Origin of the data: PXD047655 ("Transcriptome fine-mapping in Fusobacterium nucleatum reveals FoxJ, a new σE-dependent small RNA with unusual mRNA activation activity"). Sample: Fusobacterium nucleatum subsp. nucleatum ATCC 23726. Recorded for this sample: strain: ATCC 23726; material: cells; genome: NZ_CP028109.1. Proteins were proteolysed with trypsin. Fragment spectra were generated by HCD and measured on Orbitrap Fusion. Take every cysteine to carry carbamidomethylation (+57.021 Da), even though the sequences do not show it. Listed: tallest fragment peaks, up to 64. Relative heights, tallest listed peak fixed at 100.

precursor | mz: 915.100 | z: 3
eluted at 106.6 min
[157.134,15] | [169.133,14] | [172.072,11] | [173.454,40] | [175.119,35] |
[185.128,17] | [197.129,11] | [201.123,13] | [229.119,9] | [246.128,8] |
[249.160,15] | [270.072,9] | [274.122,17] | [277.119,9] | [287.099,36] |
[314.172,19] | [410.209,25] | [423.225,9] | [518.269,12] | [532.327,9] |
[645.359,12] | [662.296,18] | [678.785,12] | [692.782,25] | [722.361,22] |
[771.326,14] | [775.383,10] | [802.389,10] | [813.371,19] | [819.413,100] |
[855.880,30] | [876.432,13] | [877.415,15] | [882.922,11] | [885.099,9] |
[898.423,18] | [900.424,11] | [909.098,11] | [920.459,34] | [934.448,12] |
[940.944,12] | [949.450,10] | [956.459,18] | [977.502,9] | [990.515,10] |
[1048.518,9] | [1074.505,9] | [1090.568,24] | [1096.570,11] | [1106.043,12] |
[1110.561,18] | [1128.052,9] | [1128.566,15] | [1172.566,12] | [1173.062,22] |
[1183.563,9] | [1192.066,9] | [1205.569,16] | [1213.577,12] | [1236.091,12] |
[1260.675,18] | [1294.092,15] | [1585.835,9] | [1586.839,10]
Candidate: GNDLPVSAFLGREDGTFEN(+0.98)GTAAFEK
Estimated probability: 0.45
Neutral mass: 2742.278 Da
Fragment ions:
287.099: b3
1173.062: y22 2+ 13C
1172.566: y22 2+
909.098: p-H2O 3+
172.072: b2
270.072: b3-NH3
423.225: y3
1074.505: y20 2+